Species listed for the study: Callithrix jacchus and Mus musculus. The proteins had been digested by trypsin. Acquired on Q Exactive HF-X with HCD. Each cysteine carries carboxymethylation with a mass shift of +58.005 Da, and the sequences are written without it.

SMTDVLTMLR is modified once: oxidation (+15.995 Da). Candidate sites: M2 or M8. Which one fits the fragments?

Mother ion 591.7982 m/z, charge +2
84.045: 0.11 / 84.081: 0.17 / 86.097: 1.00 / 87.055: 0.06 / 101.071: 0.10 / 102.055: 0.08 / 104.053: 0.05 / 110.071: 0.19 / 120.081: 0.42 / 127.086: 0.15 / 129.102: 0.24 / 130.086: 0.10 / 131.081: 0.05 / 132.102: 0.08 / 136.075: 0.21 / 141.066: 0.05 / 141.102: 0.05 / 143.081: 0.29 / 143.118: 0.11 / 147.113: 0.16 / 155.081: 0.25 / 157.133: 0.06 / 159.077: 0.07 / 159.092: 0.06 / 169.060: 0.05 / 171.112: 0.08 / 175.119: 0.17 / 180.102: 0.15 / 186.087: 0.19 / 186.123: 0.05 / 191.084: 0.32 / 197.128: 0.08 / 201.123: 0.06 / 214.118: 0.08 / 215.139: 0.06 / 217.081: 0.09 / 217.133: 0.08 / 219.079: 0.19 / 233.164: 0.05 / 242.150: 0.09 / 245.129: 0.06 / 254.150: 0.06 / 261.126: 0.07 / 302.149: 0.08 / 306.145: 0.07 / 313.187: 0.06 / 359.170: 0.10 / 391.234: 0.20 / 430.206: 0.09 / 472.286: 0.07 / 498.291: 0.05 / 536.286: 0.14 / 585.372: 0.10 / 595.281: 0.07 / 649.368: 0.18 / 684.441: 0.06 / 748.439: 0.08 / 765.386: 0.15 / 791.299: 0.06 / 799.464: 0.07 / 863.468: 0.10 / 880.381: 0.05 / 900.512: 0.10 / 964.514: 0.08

M8 fits b2 at 219.079, y4 at 536.286 and y5 at 649.368; the alternative, M2, fails to. The modification is located at M8, i.e. SMTDVLTM[Oxidation]LR.

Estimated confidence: firm, 99%
Peaks accounted for:
y1: 175.119
y4: 536.286
y5: 649.368
y6: 748.439
y7: 863.468
y8: 964.514
b2: 219.079
y4-64: 472.286
y5-64: 585.372
y6-64: 684.441
y7-64: 799.464
y8-64: 900.512
a2: 191.084
imm(L/I): 86.097
imm(M): 104.053